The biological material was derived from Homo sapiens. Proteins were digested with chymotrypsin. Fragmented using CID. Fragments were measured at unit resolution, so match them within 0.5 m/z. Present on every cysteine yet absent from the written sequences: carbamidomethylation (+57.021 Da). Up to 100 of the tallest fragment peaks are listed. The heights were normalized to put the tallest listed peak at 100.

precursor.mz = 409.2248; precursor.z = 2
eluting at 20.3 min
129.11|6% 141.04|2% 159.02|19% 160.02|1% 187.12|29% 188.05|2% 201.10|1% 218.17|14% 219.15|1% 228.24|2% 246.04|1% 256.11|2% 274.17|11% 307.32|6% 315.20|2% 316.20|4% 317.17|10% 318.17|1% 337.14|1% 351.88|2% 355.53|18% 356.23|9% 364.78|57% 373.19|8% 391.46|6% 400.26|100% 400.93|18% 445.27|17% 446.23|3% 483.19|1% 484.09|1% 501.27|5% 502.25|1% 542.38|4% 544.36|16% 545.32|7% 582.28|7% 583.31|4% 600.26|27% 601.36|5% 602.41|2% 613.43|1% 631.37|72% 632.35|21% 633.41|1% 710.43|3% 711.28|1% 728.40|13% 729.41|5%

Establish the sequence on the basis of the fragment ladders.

The 2+ precursor at m/z 409.2248 corresponds to a neutral mass of 816.435 Da.

In the y series, reading runs from the C-terminus and begins at water plus a proton (19.018):
y2 218.17: +199.15 = possibly A + K/Q
y3 317.17: +99.00 = V
y4 445.27: +128.10 = K/Q
y5 544.36: +99.09 = V
y6 631.37: +87.01 = S
From the final y ion to the full peptide (MH+): 186.07 = possibly W, or A + D, or E + G, or S + V

b ions: N-terminus first, starting mass one proton (1.007):
b ion 187.12: +186.11 = possibly W, or A + D, or E + G, or S + V
b ion 274.17: +87.05 = S
b ion 373.19: +99.02 = V
b ion 501.27: +128.08 = K/Q
b ion 600.26: +98.99 = V
b ion 728.40: +128.14 = K/Q
From the final b ion to the whole peptide (MH+ minus water): 71.03 = A

Sequence with mass gaps: <186.11>SV(K/Q)V(K/Q)A.

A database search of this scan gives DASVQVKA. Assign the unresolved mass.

186.11: DA, 186.064 by calculation
Whole peptide: calculated 816.434 Da, measured 816.435.

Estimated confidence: high, 99%
Fragment assignments: a(2)+ = 159.02, b(2)+ = 187.12, y(2)+ = 218.17, b(3)-H2O+ = 256.11, b(3)+ = 274.17, y(6)++ = 316.20, y(3)+ = 317.17, b(7)++ = 364.78, b(4)+ = 373.19, p-H2O++ = 400.26, y(4)+ = 445.27, y(4)+ isotope = 446.23, b(5)+ = 501.27, b(5)+ isotope = 502.25, y(5)+ = 544.36, y(5)+ isotope = 545.32, b(6)-H2O+ = 582.28, b(6)+ = 600.26, b(6)+ isotope = 601.36, y(6)+ = 631.37, y(6)+ isotope = 632.35, b(7)-H2O+ = 710.43, b(7)+ = 728.40, b(7)+ isotope = 729.41